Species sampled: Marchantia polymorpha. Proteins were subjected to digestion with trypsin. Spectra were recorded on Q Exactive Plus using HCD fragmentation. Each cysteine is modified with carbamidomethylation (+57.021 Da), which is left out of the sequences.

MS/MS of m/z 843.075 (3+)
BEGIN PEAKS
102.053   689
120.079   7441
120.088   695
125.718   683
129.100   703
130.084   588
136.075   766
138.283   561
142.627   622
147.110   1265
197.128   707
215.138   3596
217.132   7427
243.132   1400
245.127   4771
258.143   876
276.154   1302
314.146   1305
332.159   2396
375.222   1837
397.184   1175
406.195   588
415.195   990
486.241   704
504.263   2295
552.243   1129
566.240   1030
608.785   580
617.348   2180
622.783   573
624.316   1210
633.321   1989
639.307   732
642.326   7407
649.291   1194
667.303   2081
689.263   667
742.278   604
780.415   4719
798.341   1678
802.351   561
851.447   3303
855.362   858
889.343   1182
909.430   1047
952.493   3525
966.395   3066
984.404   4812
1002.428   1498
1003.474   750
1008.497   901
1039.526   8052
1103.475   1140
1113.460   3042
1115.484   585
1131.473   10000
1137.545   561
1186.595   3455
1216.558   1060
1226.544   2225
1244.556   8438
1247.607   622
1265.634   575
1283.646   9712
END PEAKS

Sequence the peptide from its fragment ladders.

The precursor at m/z 843.075, charge 3+, has a neutral mass of 2526.203 Da.

The y series is read from the C-terminus and starts from water plus a proton (19.018):
y1 147.110: +128.092 = K
y2 276.154: +129.044 = E
y3 375.222: +99.068 = V
y4 504.263: +129.041 = E
y5 617.348: +113.085 = L/I
y6 780.415: +163.067 = Y
y7 851.447: +71.032 = A
y8 952.493: +101.046 = T
y9 1039.526: +87.033 = S
y10 1186.595: +147.069 = F
y11 1283.646: +97.051 = P
Between the last y ion and the whole peptide (MH+): 1243.56 = a gap that this step does not resolve

Beginning at a proton (1.007), read the b ions from the N-terminus:
b2 243.132: +242.125 = a gap (could be E + L/I, or K + N, in either order)
b? 667.303: +424.171 = a gap that this step does not resolve
b? 798.341: +131.038 = M
b? 855.362: +57.021 = G
b? 984.404: +129.042 = E
b? 1131.473: +147.069 = F
b? 1244.556: +113.083 = L/I

The steps fix [242.125 Da][424.171 Da]MGEFLPFSTAYLEVEK, where a mass stands for residues that they leave open. Mass does not tell L from I, so L stands for either.

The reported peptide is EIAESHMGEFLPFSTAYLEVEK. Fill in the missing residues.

EI accounts for the 242.125 gap (calc. 242.127).
AESH accounts for the 424.171 gap (calc. 424.171).
The peptide's calculated mass is 2526.199 Da.

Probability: 99%
Assigned peaks:
102.05	a1
120.08	F immonium
130.08	y1-NH3
136.08	Y immonium
147.11	y1
215.14	a2
217.13	internal PF-CO
243.13	b2
245.13	internal PF
258.14	y2-H2O
276.15	y2
332.16	internal PFS
375.22	y3
406.20	internal YLE
504.26	y4
566.24	b10++
617.35	y5
622.78	b11++
633.32	y11-H2O++
639.31	a6
642.33	y11++
649.29	b6-H2O
667.30	b6
780.42	y6
798.34	b7
851.45	y7
855.36	b8
952.49	y8
966.40	b9-H2O
984.40	b9
1003.47	b18-H2O++
1039.53	y9
1103.48	a10
1113.46	b10-H2O
1131.47	b10
1186.60	y10
1216.56	a11
1226.54	b11-H2O
1244.56	b11
1265.63	y11-H2O
1283.65	y11